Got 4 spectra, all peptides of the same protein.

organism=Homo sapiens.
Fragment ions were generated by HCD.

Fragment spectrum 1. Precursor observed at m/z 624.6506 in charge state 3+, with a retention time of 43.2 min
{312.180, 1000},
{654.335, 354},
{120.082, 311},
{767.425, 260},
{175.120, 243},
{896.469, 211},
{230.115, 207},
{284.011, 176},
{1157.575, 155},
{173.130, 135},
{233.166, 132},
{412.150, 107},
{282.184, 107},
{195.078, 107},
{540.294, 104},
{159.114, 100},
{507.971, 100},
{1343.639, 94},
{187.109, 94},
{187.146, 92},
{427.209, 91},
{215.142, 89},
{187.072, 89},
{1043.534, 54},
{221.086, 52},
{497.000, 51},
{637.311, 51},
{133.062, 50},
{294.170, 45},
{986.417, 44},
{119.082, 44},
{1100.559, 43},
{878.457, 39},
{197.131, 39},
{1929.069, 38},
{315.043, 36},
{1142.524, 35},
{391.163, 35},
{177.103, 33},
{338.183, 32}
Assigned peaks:
120.082	imm(F)
159.114	a(2)
175.120	y(1)
187.072	int. GE
187.109	b(2)
187.146	int. IT-CO
197.131	int. IT-H2O
215.142	int. IT
230.115	int. TQ
282.184	b(3)-H2O
294.170	y(2)-H2O
312.180	y(2)
391.163	int. EGGF
427.209	y(3)
540.294	y(4)
637.311	y(5)-NH3
654.335	y(5)
767.425	y(6)
878.457	y(7)-H2O
896.469	y(7)
1043.534	y(8)
1100.559	y(9)
1157.575	y(10)
1343.639	y(12)
First choice: VSITQGEGGFEINLDHR
Conf.: 99%

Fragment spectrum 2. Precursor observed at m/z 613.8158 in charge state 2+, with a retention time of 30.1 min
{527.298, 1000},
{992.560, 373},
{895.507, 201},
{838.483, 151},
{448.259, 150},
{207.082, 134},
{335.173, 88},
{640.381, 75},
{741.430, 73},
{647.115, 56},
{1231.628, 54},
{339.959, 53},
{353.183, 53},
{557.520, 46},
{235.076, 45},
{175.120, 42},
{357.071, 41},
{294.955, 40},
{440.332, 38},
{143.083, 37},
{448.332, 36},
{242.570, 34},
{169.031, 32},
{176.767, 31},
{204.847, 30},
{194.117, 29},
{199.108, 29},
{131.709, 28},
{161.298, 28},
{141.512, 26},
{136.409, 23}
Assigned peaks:
175.120	y(1)
199.108	int. PT
207.082	a(2)
235.076	b(2)
353.183	int. PGPT
448.259	y(9)(2+)
527.298	y(5)
640.381	y(6)
741.430	y(7)
838.483	y(8)
895.507	y(9)
992.560	y(10)
First choice: M(+15.99)SPGPTIPSPAR
Conf.: 99%

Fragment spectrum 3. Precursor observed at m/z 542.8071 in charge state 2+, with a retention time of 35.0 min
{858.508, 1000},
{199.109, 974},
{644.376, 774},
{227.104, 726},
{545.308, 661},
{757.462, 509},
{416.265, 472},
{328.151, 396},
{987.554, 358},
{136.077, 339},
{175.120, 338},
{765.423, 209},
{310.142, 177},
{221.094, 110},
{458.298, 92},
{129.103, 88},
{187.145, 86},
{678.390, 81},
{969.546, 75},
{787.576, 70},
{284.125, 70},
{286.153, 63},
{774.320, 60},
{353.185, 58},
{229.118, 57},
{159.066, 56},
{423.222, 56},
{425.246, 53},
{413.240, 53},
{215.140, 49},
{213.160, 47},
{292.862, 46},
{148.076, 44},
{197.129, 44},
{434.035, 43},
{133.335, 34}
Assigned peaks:
175.120	y(1)
187.145	int. TL-CO
197.129	int. TL-H2O
199.109	a(2)
213.160	int. LV
215.140	int. TL
227.104	b(2)
229.118	int. VE
286.153	y(2)-NH3
310.142	b(3)-H2O
328.151	b(3)
416.265	y(3)
423.222	b(4)-H2O
545.308	y(4)
644.376	y(5)
757.462	y(6)
858.508	y(7)
969.546	y(8)-H2O
987.554	y(8)
First choice: PETLVELQR
Conf.: 99%

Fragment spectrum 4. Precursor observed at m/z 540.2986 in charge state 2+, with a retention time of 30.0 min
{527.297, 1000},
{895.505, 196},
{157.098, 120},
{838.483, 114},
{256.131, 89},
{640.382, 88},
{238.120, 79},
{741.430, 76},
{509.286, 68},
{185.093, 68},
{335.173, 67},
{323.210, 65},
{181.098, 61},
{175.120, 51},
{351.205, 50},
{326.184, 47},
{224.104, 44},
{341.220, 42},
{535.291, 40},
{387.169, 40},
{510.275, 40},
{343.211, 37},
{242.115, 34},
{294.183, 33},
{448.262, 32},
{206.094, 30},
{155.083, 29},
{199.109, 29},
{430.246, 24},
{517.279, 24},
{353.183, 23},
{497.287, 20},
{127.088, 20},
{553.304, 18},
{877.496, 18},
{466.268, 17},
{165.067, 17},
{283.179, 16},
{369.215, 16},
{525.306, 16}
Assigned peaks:
127.088	int. PG-CO
155.083	int. PG
157.098	a(2)
175.120	y(1)
181.098	int. PT-H2O
185.093	b(2)
199.109	int. PT
224.104	b(3)-H2O
238.120	int. GPT-H2O
242.115	b(3)
256.131	int. GPT
326.184	y(3)-NH3
343.211	y(3)
353.183	int. PGPT
369.215	int. GPTI
430.246	y(4)
466.268	int. PGPTI
509.286	y(5)-H2O
510.275	y(5)-NH3
525.306	a(6)
527.297	y(5)
535.291	b(6)-H2O
553.304	b(6)
640.382	y(6)
741.430	y(7)
838.483	y(8)
877.496	y(9)-H2O
895.505	y(9)
First choice: SPGPTIPSPAR
Conf.: 99%

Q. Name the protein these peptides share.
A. ATP synthase mitochondrial F1 complex assembly factor 2 (ATPAF2, Q8N5M1).

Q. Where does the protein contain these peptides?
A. MSPGPTIPSPAR (27-38), SPGPTIPSPAR (28-38), VSITQGEGGFEINLDHR (53-69), PETLVELQR (147-155).

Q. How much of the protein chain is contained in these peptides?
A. Residue count: 38 covered of 289 total (13%).